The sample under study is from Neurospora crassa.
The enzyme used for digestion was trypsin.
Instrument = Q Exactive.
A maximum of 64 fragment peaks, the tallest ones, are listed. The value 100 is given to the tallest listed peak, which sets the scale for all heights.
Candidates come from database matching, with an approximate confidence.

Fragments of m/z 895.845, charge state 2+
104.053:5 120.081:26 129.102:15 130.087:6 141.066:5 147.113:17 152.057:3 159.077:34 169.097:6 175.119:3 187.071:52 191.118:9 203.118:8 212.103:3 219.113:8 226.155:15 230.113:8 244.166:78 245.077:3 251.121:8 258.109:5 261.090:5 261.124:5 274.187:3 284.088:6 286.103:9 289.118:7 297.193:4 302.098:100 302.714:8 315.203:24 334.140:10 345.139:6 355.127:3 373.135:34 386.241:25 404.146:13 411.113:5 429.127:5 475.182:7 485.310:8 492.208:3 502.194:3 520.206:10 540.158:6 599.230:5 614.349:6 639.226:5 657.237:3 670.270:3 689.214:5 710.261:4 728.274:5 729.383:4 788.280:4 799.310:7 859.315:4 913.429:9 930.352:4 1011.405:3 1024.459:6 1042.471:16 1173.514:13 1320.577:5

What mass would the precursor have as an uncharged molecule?
With 1.00728 as the proton mass, (m/z − 1.00728) × 2 = 1789.675 Da.

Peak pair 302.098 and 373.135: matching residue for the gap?
The difference is 71.037, which corresponds to alanine (A), residue mass 71.037.

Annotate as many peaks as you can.
104.05,immonium M
120.08,immonium F
129.10,y1-H2O
130.09,y1-NH3
147.11,y1
159.08,a2
169.10,int AP
187.07,b2
191.12,int AF-CO
219.11,int AF
226.16,y2-H2O
244.17,y2
245.08,int DE
258.11,int ADA
261.09,int ME
284.09,b3-H2O
297.19,y3-H2O
302.10,b3
315.20,y3
334.14,int DAF
345.14,a4
355.13,b4-H2O
373.14,b4
386.24,y4
485.31,y5
492.21,a5
502.19,b5-H2O
520.21,b5
614.35,y6
729.38,y7
913.43,y9-H3PO4
1011.41,y9
1042.47,y10-H3PO4
1173.51,y11-H3PO4
1320.58,y12-H3PO4

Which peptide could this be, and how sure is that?
DADAFMES(+79.97)DDEVAAPK
How sure: 0.99